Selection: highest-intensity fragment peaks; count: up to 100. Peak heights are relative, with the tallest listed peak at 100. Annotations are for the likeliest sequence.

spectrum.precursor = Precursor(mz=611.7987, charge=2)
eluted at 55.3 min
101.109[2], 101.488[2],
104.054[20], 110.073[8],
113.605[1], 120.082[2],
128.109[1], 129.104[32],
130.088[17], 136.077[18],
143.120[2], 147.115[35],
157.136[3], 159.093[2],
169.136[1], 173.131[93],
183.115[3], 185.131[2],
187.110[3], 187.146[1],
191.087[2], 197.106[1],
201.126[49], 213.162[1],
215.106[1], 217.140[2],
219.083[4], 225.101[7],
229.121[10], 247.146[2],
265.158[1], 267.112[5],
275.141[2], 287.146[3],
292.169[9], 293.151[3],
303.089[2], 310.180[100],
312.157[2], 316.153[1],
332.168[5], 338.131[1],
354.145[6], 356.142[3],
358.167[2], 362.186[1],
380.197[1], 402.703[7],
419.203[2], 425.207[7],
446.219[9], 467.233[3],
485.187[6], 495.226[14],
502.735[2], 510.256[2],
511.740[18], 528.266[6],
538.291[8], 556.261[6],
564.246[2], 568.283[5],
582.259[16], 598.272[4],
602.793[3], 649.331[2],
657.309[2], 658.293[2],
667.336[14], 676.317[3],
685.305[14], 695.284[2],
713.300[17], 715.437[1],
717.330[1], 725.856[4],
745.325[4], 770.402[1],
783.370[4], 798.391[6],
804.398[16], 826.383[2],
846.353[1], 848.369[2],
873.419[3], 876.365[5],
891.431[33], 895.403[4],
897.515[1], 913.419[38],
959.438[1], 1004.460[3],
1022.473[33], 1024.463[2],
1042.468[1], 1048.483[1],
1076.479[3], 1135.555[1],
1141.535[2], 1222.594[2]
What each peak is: 147.115 y1 +K, 310.180 y2 +Y, 425.207 y3 +D, 538.291 y4 +L, 667.336 y5 +E, 804.398 y6 +H, 402.703 y6(2+), 891.431 y7 +S, 446.219 y7(2+), 1022.473 y8 +M, 511.740 y8(2+), 1135.555 y9 +L, 568.283 y9(2+), 201.126 b2 +SL, 332.168 b3 +M, 419.203 b4 +S, 556.261 b5 +H, 685.305 b6 +E, 798.391 b7 +L, 913.419 b8 +D, 1076.479 b9 +Y, 129.104 y1-18, 130.088 y1-17, 292.169 y2-18, 293.151 y2-17, 649.331 y5-18, 873.419 y7-18, 1004.460 y8-18, 502.735 y8-18(2+), 183.115 b2-18, 895.403 b8-18, 173.131 a2, 528.266 a5, 657.309 a6, 1048.483 a9, 602.793 p-18(2+), 1222.594 p, 191.087 int. MS-28, 197.106 int. SH-28, 219.083 int. MS, 225.101 int. SH, 229.121 int. LD, 267.112 int. HE, 338.131 int. MSH-18, 354.145 int. SHE, 356.142 int. MSH, 358.167 int. ELD, 362.186 int. HEL-18, 380.197 int. HEL, 467.233 int. SHEL, 485.187 int. MSHE, 495.226 int. HELD, 101.109 Imm-K, 104.054 Imm-M, 110.073 Imm-H, 136.077 Imm-Y
Top hit: SLMSHELDYK
Estimated confidence: very high
Elemental formula: C53H83N13O18S
Monoisotopic mass: 1221.5700 Da
Precursor error: +10.5 ppm
Matched intensity: 86%
From protein: Zinc-dependent alcohol dehydrogenase family protein (KII88_01880, A0AB35FY11)
Protein positions: 304-313
Organism: Leuconostoc gelidum
Termini: one end was not made by the enzyme
Order not fixed by the main ion series: none

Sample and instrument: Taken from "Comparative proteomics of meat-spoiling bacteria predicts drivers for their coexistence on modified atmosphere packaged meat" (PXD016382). The sample: material: bacterial cells; medium: meat simulation medium; time: exponential growth phase. Proteolysis: trypsin. Spectra were recorded on Q Exactive HF-X using HCD fragmentation.